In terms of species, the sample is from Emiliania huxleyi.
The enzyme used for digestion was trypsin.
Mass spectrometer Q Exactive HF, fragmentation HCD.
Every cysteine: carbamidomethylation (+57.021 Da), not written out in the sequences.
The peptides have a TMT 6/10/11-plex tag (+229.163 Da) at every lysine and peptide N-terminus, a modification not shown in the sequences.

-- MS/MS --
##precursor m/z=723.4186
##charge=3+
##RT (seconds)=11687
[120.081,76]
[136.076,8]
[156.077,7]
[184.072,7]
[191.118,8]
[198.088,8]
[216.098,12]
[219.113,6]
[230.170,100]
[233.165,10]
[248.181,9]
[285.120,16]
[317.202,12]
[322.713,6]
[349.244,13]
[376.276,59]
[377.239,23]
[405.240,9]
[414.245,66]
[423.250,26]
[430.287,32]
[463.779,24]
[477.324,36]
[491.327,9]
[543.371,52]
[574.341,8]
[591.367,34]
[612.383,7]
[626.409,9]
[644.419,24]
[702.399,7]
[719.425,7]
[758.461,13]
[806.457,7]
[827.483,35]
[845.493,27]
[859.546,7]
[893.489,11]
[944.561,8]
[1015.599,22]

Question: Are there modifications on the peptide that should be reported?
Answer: No.

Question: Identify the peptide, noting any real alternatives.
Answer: SIITNSVAFLSSQNTK - 99%

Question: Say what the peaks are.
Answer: y1 376.276, y2 477.324, y3 591.367, y4 719.425, y5 806.457, y6 893.489, b1 317.202, b2 430.287, b3 543.371, b4 644.419, b5 758.461, b6 845.493, b7 944.561, b8 1015.599, y3-NH3 574.341, y4-NH3 702.399, b4-H2O 626.409, b6-H2O 827.483, internal AF-CO 191.118, internal TN-H2O 198.088, internal TN 216.098, internal AF 219.113, imm. F 120.081, tag ion 230.170

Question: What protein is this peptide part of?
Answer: Uncharacterized protein (EHUX00137_LOCUS35441, A0A7S3TCX4), residues 248 to 263; number of other genes with the same peptide: 2.

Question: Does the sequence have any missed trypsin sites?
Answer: Zero.